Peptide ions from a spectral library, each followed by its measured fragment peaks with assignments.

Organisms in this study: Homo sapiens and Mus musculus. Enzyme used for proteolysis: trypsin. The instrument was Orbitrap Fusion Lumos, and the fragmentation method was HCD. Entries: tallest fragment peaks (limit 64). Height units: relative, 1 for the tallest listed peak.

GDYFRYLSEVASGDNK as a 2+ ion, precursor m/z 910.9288
1560.691 | 1.00 [b14]; 261.156 | 0.80 [y2];
1131.509 | 0.75 [b9]; 824.901 | 0.66 [y14++];
1301.613 | 0.63 [b11]; 1230.576 | 0.57 [b10];
520.236 | 0.45 [y5]; 1388.644 | 0.41 [b12];
591.274 | 0.35 [y6]; 902.415 | 0.28 [prec-NH3++];
433.204 | 0.25 [y4]; 1273.619 | 0.23 [a11];
901.921 | 0.23 [prec-H2O++]; 1674.734 | 0.22 [b15];
690.342 | 0.21 [y7]; 773.386 | 0.21;
1445.666 | 0.20 [b13]; 1019.497 | 0.20 [y10];
147.113 | 0.19 [y1]; 915.434 | 0.19 [b7];
244.129 | 0.18 [y2-NH3]; 906.414 | 0.18 [y9];
178.283 | 0.17; 1202.581 | 0.17 [a10];
651.857 | 0.15; 1002.467 | 0.15 [b8];
1157.091 | 0.14; 178.273 | 0.14;
639.289 | 0.13 [b5]; 226.119 | 0.13;
1157.341 | 0.13; 244.166 | 0.12;
1692.746 | 0.09; 887.436 | 0.09 [a7];
802.352 | 0.09 [b6]; 671.263 | 0.09;
336.119 | 0.09 [b3]; 1103.520 | 0.09 [a9];
1182.562 | 0.08 [y11]; 485.199 | 0.08;
503.211 | 0.08 [y5-NH3]; 1153.080 | 0.08;
574.247 | 0.08 [y6-NH3]; 1058.529 | 0.08;
1488.707 | 0.08; 1370.639 | 0.08 [b12-H2O];
1018.495 | 0.07; 1360.648 | 0.07 [a12];
743.372 | 0.07 [y13++]; 1577.697 | 0.07;
537.801 | 0.07; 376.182 | 0.06 [y3];
556.236 | 0.06; 1203.599 | 0.06;
1129.565 | 0.06; 1152.834 | 0.06;
260.088 | 0.06 [SGD internal]; 375.115 | 0.06;
893.414 | 0.06; 959.456 | 0.06;
819.381 | 0.05 [y8]; 1156.839 | 0.05;
243.146 | 0.05 [y2-H2O]; 1417.667 | 0.05 [a13]
Chance of being right: 99%

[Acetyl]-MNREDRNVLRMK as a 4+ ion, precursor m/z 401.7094
477.593 | 1.00 [y11+++]; 471.919 | 0.75;
434.895 | 0.46; 442.895 | 0.41 [b10+++];
574.356 | 0.39; 492.580 | 0.39;
479.712 | 0.36 [b7++]; 200.140 | 0.33;
520.293 | 0.33; 506.297 | 0.24;
344.531 | 0.22 [y8+++]; 471.590 | 0.21;
547.339 | 0.21 [y4]; 521.274 | 0.19;
146.064 | 0.19 [a1]; 529.602 | 0.18;
147.113 | 0.17 [y1]; 466.244 | 0.16;
434.254 | 0.16 [y3]; 515.599 | 0.16;
573.245 | 0.15 [b4]; 560.341 | 0.13;
529.247 | 0.13 [b8++]; 397.454 | 0.13 [prec-NH3++++];
391.212 | 0.12; 515.251 | 0.12;
492.251 | 0.11; 360.225 | 0.11;
477.244 | 0.11; 478.575 | 0.11;
519.950 | 0.11; 448.898 | 0.11;
545.250 | 0.10 [a4]; 417.228 | 0.10 [y3-NH3];
197.129 | 0.10; 458.780 | 0.10 [y7++];
452.244 | 0.09; 429.222 | 0.09;
688.272 | 0.09 [b5]; 385.211 | 0.08;
516.293 | 0.08 [y8++]; 261.156 | 0.08;
530.313 | 0.08 [y4-NH3]; 580.814 | 0.08 [y9++];
422.691 | 0.07 [b6++]; 385.453 | 0.07;
444.203 | 0.07 [b3]; 349.216 | 0.07;
183.113 | 0.07; 174.058 | 0.07 [b1];
215.139 | 0.07; 643.326 | 0.07;
507.779 | 0.07 [y8-NH3++]; 460.568 | 0.07;
465.715 | 0.07; 433.902 | 0.07;
585.791 | 0.06 [b9++]; 397.704 | 0.06 [prec-NH3++++ isotope];
306.189 | 0.06 [y7+++]; 394.732 | 0.06;
428.892 | 0.06; 450.267 | 0.06 [y7-NH3++];
389.709 | 0.05; 391.458 | 0.05
Chance of being right: 99%

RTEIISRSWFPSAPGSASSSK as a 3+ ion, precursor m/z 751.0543
745.384 | 1.00 [prec-NH3+++]; 766.906 | 0.59 [b13++ isotope];
766.404 | 0.54 [b13++]; 745.050 | 0.41 [prec-H2O+++];
1053.524 | 0.39 [b20++ isotope]; 720.352 | 0.33 [y8];
234.145 | 0.31 [y2]; 975.475 | 0.28 [y11];
965.991 | 0.28 [b18++]; 1009.507 | 0.26 [b19++];
922.475 | 0.25 [b17++]; 1053.024 | 0.25 [b20++];
638.844 | 0.22 [b10++]; 147.113 | 0.22 [y1];
178.281 | 0.21; 321.177 | 0.19 [y3];
933.958 | 0.18; 709.868 | 0.18;
886.957 | 0.17 [b16++]; 408.209 | 0.17 [y4];
908.481 | 0.16; 1044.518 | 0.16 [b20-NH3++];
995.509 | 0.15; 473.581 | 0.15;
1039.024 | 0.15 [y20-H2O++]; 1062.030 | 0.14;
739.047 | 0.14; 933.463 | 0.13;
755.866 | 0.13; 755.367 | 0.13;
811.907 | 0.12; 843.441 | 0.12 [b15++];
847.427 | 0.12; 628.312 | 0.12;
159.091 | 0.12 [imm(W)]; 957.483 | 0.12 [b18-NH3++];
890.438 | 0.12; 1228.634 | 0.11;
1001.002 | 0.11 [b19-NH3++]; 1227.629 | 0.11;
951.994 | 0.11; 705.832 | 0.10;
731.385 | 0.10 [b12++ isotope]; 216.134 | 0.09 [y2-H2O];
730.887 | 0.09 [b12++]; 1112.578 | 0.09 [b9-NH3];
1048.527 | 0.09; 983.484 | 0.09;
1000.498 | 0.08 [b19-H2O++]; 1259.653 | 0.08 [b10-NH3];
878.445 | 0.08 [b16-NH3++]; 1283.721 | 0.07;
387.198 | 0.07 [b3]; 1049.006 | 0.07;
735.382 | 0.07; 943.987 | 0.07;
913.536 | 0.07; 624.845 | 0.07;
1170.638 | 0.07; 956.987 | 0.07 [b18-H2O++];
1031.507 | 0.07; 904.450 | 0.07;
877.952 | 0.06 [b16-H2O++]; 479.246 | 0.06 [y5]
Chance of being right: 99%